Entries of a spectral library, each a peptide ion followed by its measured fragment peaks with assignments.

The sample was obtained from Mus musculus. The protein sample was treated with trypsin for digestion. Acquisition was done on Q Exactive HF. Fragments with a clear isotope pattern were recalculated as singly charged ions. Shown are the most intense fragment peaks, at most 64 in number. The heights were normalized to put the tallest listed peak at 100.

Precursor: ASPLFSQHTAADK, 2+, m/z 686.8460
140.270 / 2
147.113 / 9 y1
148.803 / 2
152.056 / 2
152.897 / 2
156.957 / 2
158.930 / 2
163.408 / 2
173.228 / 3
183.150 / 17 internal PL-28
185.092 / 2 internal SP
192.287 / 2
194.094 / 2
199.181 / 4
211.144 / 9 internal PL
218.737 / 2
219.936 / 2
226.119 / 4
238.119 / 9 b3-18
251.991 / 2
256.129 / 6 b3
258.366 / 3
262.140 / 3 y2
283.270 / 2
291.706 / 2
309.367 / 2
333.176 / 2 y3
341.182 / 4
347.228 / 5
356.194 / 3
358.212 / 6 internal PLF
409.172 / 7
413.907 / 3
422.254 / 3
423.223 / 3
445.247 / 3 internal SPLF
505.261 / 4 y5
547.784 / 12
557.231 / 3
598.808 / 7 y11-18^2+
613.366 / 3
677.842 / 3 precursor-18^2+
729.329 / 3
857.409 / 19 y8
965.479 / 4
1004.481 / 43 y9
1117.572 / 6 y10
1214.618 / 100 y11
1250.614 / 31
Confidence: high, 99%